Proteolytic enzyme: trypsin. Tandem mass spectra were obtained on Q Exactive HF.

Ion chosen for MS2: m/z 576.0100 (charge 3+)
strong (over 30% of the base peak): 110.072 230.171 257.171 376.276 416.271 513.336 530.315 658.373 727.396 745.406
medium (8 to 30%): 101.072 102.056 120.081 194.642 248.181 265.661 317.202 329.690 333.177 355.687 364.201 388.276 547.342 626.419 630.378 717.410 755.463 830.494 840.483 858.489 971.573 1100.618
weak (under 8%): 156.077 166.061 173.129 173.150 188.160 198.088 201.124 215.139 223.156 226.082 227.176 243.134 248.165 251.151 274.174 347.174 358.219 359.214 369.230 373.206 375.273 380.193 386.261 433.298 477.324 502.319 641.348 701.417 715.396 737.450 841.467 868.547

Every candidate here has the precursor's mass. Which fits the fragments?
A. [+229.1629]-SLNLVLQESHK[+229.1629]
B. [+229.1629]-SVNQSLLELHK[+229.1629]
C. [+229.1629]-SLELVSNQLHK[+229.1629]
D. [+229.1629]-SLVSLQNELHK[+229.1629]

[+229.1629]-SVNQSLLELHK[+229.1629], labeled B. Series b and y, matched ions: 4 for A, 14 for B, 6 for C and 8 for D.

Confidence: good, 90%
Annotated peaks: y1 at 376.276, whole tag at 230.171, b5 at 745.406, imm. H at 110.072, y2 at 513.336, b3 at 530.315, y2^2+ at 257.171, b4 at 658.373, b5-H2O at 727.396, b2 at 416.271, b6 at 858.489, y3 at 626.419, b1 at 317.202, a4 at 630.378, a5 at 717.410, a6 at 830.494, y4 at 755.463, imm. Q at 101.072, b7 at 971.573, a2 at 388.276, b8 at 1100.618, b6-H2O at 840.483, imm. E at 102.056, y5 at 868.547, y4-H2O at 737.450, internal LE-CO at 215.139, b6-NH3 at 841.467, internal LH at 251.151, internal SL at 201.124, a3 at 502.319, internal LE at 243.134, internal ELH at 380.193, y4-H2O^2+ at 369.230, b4-NH3 at 641.348, internal LH-CO at 223.156, internal LL at 227.176, internal SL-CO at 173.129